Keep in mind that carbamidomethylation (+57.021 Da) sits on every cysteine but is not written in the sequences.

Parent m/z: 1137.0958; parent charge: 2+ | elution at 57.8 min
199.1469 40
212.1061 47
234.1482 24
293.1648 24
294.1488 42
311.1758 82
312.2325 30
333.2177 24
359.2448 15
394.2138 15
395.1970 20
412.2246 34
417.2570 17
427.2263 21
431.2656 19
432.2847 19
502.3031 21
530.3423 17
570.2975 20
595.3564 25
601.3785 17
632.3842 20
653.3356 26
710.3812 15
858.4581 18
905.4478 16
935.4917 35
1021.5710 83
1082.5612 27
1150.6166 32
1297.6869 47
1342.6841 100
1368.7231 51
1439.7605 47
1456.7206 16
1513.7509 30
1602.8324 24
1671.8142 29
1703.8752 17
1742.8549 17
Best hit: NPVTGTTYAAFEPTLDYVVSK
Match confidence: 90%
Modified residues: none
Elemental formula: C104H157N23O34
Matched intensity: 62%
Observed mass: 2272.177 Da
Ion assignments:
| m/z | ion |
|---|---|
| 234.1482 | y2 |
| 333.2177 | y3 |
| 432.2847 | y4 |
| 595.3564 | y5 |
| 710.3812 | y6 |
| 1021.5710 | y9 |
| 1150.6166 | y10 |
| 1297.6869 | y11 |
| 1368.7231 | y12 |
| 1439.7605 | y13 |
| 1602.8324 | y14 |
| 1703.8752 | y15 |
| 212.1061 | b2 |
| 311.1758 | b3 |
| 412.2246 | b4 |
| 570.2975 | b6 |
| 905.4478 | b9 |
| 293.1648 | b3-H2O |
| 294.1488 | b3-NH3 |
| 394.2138 | b4-H2O |
| 395.1970 | b4-NH3 |
| 653.3356 | b7-H2O |
| 427.2263 | internal-PTLD |
Probably co-isolated: VVIFAAGTGNPYFSTDTTAALR, 2+, precursor 1136.60. Ions: b2 199.1469, b3 312.2325, y3 359.2448, b5 530.3423, b6 601.3785, y6 632.3842, y9 935.4917, y10 1082.5612, y12 1342.6841, y13 1456.7206, y14 1513.7509, y16 1671.8142, y17 1742.8549

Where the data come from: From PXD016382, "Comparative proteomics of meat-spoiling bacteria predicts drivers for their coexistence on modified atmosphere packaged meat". Recorded for this sample: material: bacterial cells; medium: meat simulation medium; time: exponential growth phase. Protein cleavage by trypsin. Mass spectrometer: Q Exactive HF-X. Fragmentation method: HCD.